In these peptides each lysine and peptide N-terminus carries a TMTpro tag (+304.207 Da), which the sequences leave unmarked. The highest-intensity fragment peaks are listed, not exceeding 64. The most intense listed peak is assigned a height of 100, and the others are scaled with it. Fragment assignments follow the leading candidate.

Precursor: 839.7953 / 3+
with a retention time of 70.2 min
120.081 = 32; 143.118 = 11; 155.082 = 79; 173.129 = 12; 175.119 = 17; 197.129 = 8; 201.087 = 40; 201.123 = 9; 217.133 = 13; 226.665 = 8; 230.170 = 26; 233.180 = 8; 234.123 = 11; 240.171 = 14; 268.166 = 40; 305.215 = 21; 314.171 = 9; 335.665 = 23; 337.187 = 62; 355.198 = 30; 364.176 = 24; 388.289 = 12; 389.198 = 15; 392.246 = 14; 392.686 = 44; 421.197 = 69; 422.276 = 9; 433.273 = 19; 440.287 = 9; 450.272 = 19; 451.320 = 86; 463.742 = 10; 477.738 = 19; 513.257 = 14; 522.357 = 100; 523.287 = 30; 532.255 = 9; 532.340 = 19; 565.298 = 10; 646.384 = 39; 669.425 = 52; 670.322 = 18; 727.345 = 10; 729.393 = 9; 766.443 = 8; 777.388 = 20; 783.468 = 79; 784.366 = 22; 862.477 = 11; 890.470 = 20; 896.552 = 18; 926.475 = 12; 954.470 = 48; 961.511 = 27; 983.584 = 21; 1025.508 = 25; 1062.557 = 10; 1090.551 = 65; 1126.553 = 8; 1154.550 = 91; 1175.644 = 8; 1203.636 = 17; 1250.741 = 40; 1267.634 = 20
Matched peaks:
120.081 → imm(F)
155.082 → internal PG
173.129 → internal LS-CO
201.087 → internal AE
201.123 → internal LS
268.166 → internal IPG
305.215 → tag ion
314.171 → internal LAE
355.198 → internal PGLS
392.246 → b1
451.320 → y1
522.357 → y2
523.287 → b2
669.425 → y3
670.322 → b3
727.345 → b4
766.443 → y4-NH3
777.388 → b6-CH4SO
783.468 → y4
784.366 → b5
890.470 → b7-CH4SO
896.552 → y5
926.475 → a7
954.470 → b7
961.511 → b8-CH4SO
983.584 → y6
1025.508 → b8
1090.551 → b9-CH4SO
1126.553 → a9
1154.550 → b9
1203.636 → b10-CH4SO
1250.741 → y9
1267.634 → b10
Candidates: {"SMM[+15.9949]GGGLAEIPGLSINFAK": "95%"}
Formula: C99[13C]14H187N23[15N]4O32S2
Theoretical neutral mass: 2516.3628 Da
Precursor mass error: +0.5 ppm
Matched intensity: 66%
Bonds covered: 15 of 18
Species: Homo sapiens
Residues whose order the peaks leave open: G6-L7, P11-L13

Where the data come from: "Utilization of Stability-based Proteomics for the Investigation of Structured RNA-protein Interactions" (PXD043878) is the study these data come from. Organism of origin: Homo sapiens. LNCaP nuclear lysates treated with RNA ligands; SPROX, TPP or triple helix pulldown; iFASP digestion, TMT 16-plex labelling, offline C18 cleanup; LC-MS/MS on Orbitrap Exploris 480. Recorded for this sample: strain: LNCaP; material: nuclear lysate. Proteolysis was carried out with trypsin. For these measurements the instrument was Orbitrap Exploris 480 and fragmentation was done by HCD.